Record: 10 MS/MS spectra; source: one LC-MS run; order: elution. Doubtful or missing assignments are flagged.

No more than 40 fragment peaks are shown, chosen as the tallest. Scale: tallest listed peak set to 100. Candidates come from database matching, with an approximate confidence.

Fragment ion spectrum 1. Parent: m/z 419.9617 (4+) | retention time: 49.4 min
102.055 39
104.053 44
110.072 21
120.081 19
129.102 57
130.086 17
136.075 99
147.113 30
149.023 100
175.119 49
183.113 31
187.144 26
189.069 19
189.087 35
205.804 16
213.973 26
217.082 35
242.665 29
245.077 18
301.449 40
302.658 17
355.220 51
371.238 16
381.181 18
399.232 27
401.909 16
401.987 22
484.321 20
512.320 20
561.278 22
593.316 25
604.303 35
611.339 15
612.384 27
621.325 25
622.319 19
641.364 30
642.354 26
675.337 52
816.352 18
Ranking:
* IRELEETMAGERDK [90%]
Error: -1.3 ppm; Explained intensity: 32%
Peak labels: 129.102 is y1-H2O | 675.337 is y6 | 104.053 is immonium M | 102.055 is immonium E | 604.303 is y5 | 641.364 is b5 | 147.113 is y1 | 399.232 is b3 | 484.321 is a4 | 512.320 is b4 | 302.658 is y5++ | 130.086 is y1-NH3 | 371.238 is a3

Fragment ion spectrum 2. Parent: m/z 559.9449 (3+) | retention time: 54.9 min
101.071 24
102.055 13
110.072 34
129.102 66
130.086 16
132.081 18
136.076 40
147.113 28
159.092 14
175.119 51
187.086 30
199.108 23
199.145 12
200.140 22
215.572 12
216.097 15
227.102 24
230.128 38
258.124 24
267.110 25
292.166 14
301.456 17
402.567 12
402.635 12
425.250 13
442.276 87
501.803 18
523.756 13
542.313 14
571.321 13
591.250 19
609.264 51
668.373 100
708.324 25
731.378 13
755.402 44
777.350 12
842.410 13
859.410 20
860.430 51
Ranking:
* EHGVGEVSQSPEPGLR [99%]
Error: +0.6 ppm; Explained intensity: 53%
Peak labels: 668.373 is y6 | 442.276 is y4 | 609.264 is b6 | 175.119 is y1 | 755.402 is y7 | 110.072 is immonium H | 708.324 is b7 | 267.110 is b2 | 227.102 is PE internal | 101.071 is immonium Q | 199.108 is PE-CO internal | 591.250 is b6-H2O | 216.097 is SQ internal | 425.250 is y4-NH3 | 571.321 is y5 | 102.055 is a1 | 777.350 is b8-H2O

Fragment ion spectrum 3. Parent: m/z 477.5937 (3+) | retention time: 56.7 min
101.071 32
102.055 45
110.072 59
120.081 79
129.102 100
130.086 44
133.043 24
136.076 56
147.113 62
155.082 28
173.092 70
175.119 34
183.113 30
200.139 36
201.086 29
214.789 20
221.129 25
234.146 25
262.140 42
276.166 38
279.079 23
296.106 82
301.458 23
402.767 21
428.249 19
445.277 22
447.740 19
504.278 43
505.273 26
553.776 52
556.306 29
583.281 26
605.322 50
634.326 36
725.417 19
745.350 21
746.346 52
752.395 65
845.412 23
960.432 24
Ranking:
* KVEAQLQEMQVK [90%]
Error: -0.4 ppm; Explained intensity: 27%
Peak labels: 129.102 is y1-H2O | 147.113 is y1 | 102.055 is immonium E | 130.086 is y1-NH3 | 634.326 is y5 | 101.071 is immonium Q | 556.306 is b5 | 505.273 is y4 | 745.350 is y6-NH3 | 428.249 is b4

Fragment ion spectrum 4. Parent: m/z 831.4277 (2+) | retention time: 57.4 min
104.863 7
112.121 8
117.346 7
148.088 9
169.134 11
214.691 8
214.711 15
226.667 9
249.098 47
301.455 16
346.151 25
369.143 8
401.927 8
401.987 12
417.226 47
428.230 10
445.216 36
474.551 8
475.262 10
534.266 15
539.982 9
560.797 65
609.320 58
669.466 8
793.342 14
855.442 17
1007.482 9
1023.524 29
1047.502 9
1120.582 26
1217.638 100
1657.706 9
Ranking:
* (pyro)-QHPVPPPAPNQNQVR [90%]
Error: -1.5 ppm; Explained intensity: 69%
Peak labels: 1217.638 is y11 | 560.797 is y10++ | 609.320 is y11++ | 417.226 is a4 | 249.098 is b2 | 445.216 is b4 | 1023.524 is y9 | 1120.582 is y10 | 346.151 is b3 | 855.442 is y7 | 428.230 is y7++

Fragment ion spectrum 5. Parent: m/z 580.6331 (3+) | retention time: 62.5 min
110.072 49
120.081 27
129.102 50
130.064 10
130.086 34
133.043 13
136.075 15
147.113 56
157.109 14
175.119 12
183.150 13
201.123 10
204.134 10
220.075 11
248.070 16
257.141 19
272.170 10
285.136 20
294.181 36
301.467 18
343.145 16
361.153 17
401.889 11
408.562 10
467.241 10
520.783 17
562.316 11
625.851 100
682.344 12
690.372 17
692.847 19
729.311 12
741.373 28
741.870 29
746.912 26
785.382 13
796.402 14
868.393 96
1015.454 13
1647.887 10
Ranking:
* C(cam)SLEPLQAGSAPTRPR [90%]
Error: -0.6 ppm; Explained intensity: 29%
Peak labels: 625.851 is y12++ | 746.912 is y14++ | 690.372 is y13++ | 361.153 is b3 | 520.783 is y10++ | 343.145 is b3-H2O | 248.070 is b2 | 157.109 is y1-H2O | 133.043 is a1 | 175.119 is y1 | 220.075 is a2 | 272.170 is y2

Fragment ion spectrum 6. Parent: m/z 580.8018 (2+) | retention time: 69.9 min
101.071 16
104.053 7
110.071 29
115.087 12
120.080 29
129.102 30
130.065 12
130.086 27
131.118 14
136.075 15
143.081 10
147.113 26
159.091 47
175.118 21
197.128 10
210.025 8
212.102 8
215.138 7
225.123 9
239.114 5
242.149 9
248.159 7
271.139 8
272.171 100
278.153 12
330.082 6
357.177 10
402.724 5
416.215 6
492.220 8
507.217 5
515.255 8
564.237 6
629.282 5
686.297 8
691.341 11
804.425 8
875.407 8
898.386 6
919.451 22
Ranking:
* LQDIGQEMVK [90%]
Error: -1.4 ppm; Explained intensity: 31%
Peak labels: 129.102 is y1-H2O | 130.086 is y1-NH3 | 147.113 is y1 | 919.451 is y8 | 101.071 is immonium Q | 691.341 is y6 | 357.177 is b3 | 225.123 is b2-NH3 | 242.149 is b2 | 515.255 is y9-H2O++ | 804.425 is y7 | 104.053 is immonium M | 898.386 is b8-NH3

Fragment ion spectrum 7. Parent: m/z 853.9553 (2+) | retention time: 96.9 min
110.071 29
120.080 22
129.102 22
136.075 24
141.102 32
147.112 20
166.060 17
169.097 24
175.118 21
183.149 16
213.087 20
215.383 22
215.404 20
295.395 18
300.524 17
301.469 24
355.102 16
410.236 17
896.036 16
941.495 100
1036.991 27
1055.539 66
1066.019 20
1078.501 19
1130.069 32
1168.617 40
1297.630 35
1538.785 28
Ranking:
* APLQELNPAQEEVLR [90%]
Error: -2.3 ppm; Explained intensity: 43%
Peak labels: 941.495 is y8 | 1055.539 is y9 | 1168.617 is y10 | 141.102 is a2 | 1538.785 is y13 | 169.097 is b2 | 175.118 is y1 | 410.236 is b4

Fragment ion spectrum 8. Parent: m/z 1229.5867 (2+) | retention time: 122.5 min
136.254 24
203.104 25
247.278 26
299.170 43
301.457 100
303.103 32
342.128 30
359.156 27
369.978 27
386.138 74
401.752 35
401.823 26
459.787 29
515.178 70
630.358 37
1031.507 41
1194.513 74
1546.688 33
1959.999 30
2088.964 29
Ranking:
* LGQLEEELEEEQSNAELLNDR [60%]
Peak labels: 299.170 is b3 | 1031.507 is y9 | 630.358 is y5 | 1546.688 is y13

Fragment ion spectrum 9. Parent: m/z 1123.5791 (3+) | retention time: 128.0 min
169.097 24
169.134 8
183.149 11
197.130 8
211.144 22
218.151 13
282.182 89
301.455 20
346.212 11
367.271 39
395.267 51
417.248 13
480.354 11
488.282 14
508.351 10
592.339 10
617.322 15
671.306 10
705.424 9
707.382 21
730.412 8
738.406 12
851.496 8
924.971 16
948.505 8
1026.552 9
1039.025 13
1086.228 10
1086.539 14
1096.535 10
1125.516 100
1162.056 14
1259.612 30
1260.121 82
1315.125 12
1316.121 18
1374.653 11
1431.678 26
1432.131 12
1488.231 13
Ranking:
* IPALLNTQPVMDLDYTATDRNPQALEAAQAK [90%]
Error: +2.2 ppm; Explained intensity: 56%
Peak labels: 282.182 is b3 | 1260.121 is y23++ isotope | 395.267 is b4 | 367.271 is a4 | 1259.612 is y23++ | 211.144 is b2 | 617.322 is y6 | 488.282 is y5 | 417.248 is y4 | 218.151 is y2 | 1315.125 is y24-NH3++ | 346.212 is y3 | 480.354 is a5 | 183.149 is a2 | 671.306 is PVMDLD internal | 508.351 is b5 | 1026.552 is y10 | 705.424 is b7-H2O | 730.412 is y7 | 851.496 is b8

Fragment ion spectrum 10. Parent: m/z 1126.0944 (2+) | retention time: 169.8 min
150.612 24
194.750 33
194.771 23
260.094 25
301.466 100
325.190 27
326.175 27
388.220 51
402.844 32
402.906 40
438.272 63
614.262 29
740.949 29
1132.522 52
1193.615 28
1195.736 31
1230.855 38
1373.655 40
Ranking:
* LDLPINLVGLAPLC(cam)ENMPSGK [60%]
Peak labels: 438.272 is LPIN internal | 1132.522 is y10 | 388.220 is y4 | 1373.655 is y13 | 614.262 is PLC(cam)EN internal | 325.190 is PIN internal

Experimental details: Taxonomy: Sus scrofa domesticus. The proteins underwent trypsin digestion. How were the spectra acquired? On Q Exactive HF, using HCD.